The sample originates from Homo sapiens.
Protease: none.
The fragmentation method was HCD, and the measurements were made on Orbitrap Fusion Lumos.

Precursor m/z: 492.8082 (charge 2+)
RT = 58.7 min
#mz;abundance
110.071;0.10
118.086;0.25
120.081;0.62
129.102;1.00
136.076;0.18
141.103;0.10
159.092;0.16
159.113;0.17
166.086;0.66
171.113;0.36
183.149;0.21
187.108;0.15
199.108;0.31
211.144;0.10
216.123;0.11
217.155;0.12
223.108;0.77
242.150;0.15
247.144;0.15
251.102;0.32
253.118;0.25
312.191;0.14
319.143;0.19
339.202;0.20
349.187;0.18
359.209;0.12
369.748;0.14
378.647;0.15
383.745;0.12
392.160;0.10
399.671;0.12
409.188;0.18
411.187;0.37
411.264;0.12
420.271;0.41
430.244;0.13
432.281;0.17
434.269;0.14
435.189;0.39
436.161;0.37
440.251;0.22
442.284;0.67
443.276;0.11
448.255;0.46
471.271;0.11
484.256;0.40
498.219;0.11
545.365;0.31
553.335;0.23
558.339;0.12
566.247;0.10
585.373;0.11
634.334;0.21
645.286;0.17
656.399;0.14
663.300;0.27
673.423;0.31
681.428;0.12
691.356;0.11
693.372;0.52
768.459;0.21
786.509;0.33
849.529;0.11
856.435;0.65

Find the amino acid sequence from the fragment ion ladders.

The precursor is at m/z 492.8082, its charge is 2+, and its neutral mass is 983.602 Da.

y series (read from the C-terminus; start 19.018, water plus a proton):
y1 118.086: +99.068 = V
y2 217.155: +99.069 = V
y4 432.281: +215.126 = possibly K + S
y5 545.365: +113.084 = L/I
y6 673.423: +128.058 = Q
y7 786.509: +113.086 = L/I
Gap from the last y ion to MH+: 198.10 = possibly P + T

b ladder (N-terminus first), start = proton (1.007):
b2 199.108: +198.101 = possibly P + T
b3 312.191: +113.083 = L/I
b4 440.251: +128.060 = Q
b5 553.335: +113.084 = L/I
b6 681.428: +128.093 = K
b7 768.459: +87.031 = S
Interval from the last b ion to the full peptide (MH+ less H2O): 198.14 = maybe V + V

So far the sequence reads (198.101 Da)LQLKSVV, with masses in place of the unread parts. Any L could be I.

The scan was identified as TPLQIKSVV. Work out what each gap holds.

198.101 Da is TP, whose residues add up to 198.100.
The peptide's calculated mass is 983.602 Da.

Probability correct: 0.99
Marked peaks:
| m/z | ion |
|---|---|
| 118.086 | y1 |
| 217.155 | y2 |
| 432.281 | y4 |
| 545.365 | y5 |
| 673.423 | y6 |
| 786.509 | y7 |
| 442.284 | y8(2+) |
| 199.108 | b2 |
| 312.191 | b3 |
| 440.251 | b4 |
| 553.335 | b5 |
| 681.428 | b6 |
| 768.459 | b7 |
| 434.269 | b8(2+) |
| 656.399 | y6-NH3 |
| 171.113 | a2 |
| 339.202 | internal PLQ |
Another precursor seems to contribute: KYGKVWGF, charge 2, m/z 492.77; its peaks: y1 166.086, y2 223.108, b3 349.187, y3 409.188, y6 693.372, y7 856.435